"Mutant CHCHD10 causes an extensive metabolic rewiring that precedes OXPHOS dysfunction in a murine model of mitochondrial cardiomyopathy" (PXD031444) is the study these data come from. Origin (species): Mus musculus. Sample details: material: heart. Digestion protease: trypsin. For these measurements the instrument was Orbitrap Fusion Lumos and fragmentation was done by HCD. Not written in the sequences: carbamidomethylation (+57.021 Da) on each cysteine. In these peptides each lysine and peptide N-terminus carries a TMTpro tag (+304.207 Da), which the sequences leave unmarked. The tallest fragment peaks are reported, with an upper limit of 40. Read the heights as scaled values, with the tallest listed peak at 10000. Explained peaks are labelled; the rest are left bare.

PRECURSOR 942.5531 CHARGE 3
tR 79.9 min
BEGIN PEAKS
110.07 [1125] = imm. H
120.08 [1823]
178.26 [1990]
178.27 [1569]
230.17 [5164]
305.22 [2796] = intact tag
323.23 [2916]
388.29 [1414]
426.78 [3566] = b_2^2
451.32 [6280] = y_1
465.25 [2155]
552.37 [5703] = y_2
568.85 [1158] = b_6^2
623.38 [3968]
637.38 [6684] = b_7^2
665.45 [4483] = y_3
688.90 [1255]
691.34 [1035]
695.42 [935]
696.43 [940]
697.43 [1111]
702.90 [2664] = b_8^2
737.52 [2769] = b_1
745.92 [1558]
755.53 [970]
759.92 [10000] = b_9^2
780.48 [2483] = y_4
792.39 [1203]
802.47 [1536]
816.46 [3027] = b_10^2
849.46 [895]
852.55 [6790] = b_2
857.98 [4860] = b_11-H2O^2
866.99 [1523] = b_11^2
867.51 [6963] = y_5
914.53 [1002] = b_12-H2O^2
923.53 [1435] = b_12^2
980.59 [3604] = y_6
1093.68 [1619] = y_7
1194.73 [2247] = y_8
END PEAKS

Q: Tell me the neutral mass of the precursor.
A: 2824.637 Da, where the mass equals 3 times (m/z − 1.00728).

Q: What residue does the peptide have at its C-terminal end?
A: K (lysine).

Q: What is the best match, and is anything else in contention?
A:
#1 KN[Deamidated]GGLGHMNITLLSDITK | 0.99

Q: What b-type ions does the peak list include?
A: b1, b2, b6, b7, b8, b9, b10, b11 and b12.

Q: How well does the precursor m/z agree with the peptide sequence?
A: Referenced to the computed m/z of 942.5507, the error is +2.6 ppm.

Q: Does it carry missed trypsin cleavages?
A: 1, located after K1.

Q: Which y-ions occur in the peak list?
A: y1, y2, y3, y4, y5, y6, y7 and y8.